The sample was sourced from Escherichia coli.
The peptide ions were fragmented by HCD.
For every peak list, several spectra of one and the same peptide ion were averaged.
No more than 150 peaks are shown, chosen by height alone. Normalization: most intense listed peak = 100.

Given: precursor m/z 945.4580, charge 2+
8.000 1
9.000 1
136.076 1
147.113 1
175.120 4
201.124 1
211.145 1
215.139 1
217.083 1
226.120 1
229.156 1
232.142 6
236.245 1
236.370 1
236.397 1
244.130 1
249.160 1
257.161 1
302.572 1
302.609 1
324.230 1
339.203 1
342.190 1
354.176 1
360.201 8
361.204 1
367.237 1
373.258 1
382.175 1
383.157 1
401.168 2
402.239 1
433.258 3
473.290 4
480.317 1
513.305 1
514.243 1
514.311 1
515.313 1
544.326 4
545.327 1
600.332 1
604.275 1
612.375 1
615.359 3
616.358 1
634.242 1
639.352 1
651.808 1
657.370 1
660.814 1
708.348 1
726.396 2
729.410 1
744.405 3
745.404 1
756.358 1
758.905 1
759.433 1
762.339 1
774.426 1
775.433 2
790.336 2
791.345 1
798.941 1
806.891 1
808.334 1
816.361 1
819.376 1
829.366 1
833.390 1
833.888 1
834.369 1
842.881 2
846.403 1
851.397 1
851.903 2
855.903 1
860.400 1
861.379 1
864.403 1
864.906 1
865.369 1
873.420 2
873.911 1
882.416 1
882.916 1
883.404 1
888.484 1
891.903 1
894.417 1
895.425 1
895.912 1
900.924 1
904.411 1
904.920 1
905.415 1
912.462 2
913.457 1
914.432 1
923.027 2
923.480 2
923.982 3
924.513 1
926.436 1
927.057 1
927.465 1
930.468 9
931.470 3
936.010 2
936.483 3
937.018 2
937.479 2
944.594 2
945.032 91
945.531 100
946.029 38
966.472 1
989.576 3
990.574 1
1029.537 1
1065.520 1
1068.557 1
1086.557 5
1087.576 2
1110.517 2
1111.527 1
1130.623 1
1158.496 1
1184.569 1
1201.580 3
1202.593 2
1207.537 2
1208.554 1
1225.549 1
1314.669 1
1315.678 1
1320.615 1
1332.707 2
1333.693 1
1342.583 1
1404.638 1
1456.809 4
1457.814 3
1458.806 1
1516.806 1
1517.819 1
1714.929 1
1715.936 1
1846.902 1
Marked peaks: y1 = 175.120 | y2 = 232.142 | y3 = 360.201 | y4 = 473.290 | y5 = 544.326 | y6 = 615.359 | y7 = 744.405 | y9 = 930.468 | y10 = 1029.537 | y11 = 1086.557 | y12 = 1201.580 | y13 = 1314.669 | b8 = 861.379 | y3-H2O = 342.190 | y7-H2O = 726.396 | y9-H2O = 912.462 | y11-H2O = 1068.557 | y12-NH3 = 1184.569 | a8 = 833.390 | TI internal = 215.139 | EEAA internal = 401.168 | y3 isotope = 361.204 | y5 isotope = 545.327 | y6 isotope = 616.358 | y7 isotope = 745.404 | y9-H2O isotope = 913.457 | y9 isotope = 931.470 | y11 isotope = 1087.576 | y12 isotope = 1202.593 | y13 isotope = 1315.678
Leading candidate: D[+43.9898]TTTIIDGVGEEAAIQGR, 99%
Chemical formula: C77H128N22O33 | Calculated monoisotopic mass: 1888.9014 Da | Matched intensity: 17% | Protein: Chaperonin GroEL (groEL, P0A6F5)